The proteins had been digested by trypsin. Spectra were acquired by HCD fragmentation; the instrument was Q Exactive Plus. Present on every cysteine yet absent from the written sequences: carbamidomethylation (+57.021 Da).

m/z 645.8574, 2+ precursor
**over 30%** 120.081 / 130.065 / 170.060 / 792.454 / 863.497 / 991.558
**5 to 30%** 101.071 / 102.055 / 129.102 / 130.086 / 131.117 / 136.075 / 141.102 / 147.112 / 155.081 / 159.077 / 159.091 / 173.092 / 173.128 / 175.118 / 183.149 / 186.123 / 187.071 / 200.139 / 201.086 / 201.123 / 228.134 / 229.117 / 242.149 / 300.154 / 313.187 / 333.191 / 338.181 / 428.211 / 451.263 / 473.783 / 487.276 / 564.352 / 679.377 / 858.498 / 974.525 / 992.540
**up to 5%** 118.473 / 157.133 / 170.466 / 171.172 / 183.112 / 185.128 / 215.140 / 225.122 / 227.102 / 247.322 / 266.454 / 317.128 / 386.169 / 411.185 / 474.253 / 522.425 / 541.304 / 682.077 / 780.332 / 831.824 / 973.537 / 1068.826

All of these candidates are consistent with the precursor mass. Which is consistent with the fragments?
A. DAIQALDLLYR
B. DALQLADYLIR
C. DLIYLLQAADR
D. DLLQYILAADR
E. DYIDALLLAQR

A, sequence DAIQALDLLYR. Count the b and y ions that match: 11 for A, 9 for B, 2 for C, 2 for D and 1 for E.

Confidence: 0.99
Annotated peaks:
863.497 → y7
991.558 → y8
792.454 → y6
187.071 → b2
679.377 → y5
175.118 → y1
487.276 → y8-H2O^2
300.154 → b3
564.352 → y4
242.149 → IQ internal
136.075 → imm. Y
428.211 → b4
974.525 → y8-NH3
338.181 → y2
101.071 → imm. Q
313.187 → AIQ internal
451.263 → y3
159.077 → a2
201.123 → LD-CO internal
229.117 → LD internal
973.537 → y8-H2O
185.128 → AI internal
411.185 → b4-NH3
157.133 → AI-CO internal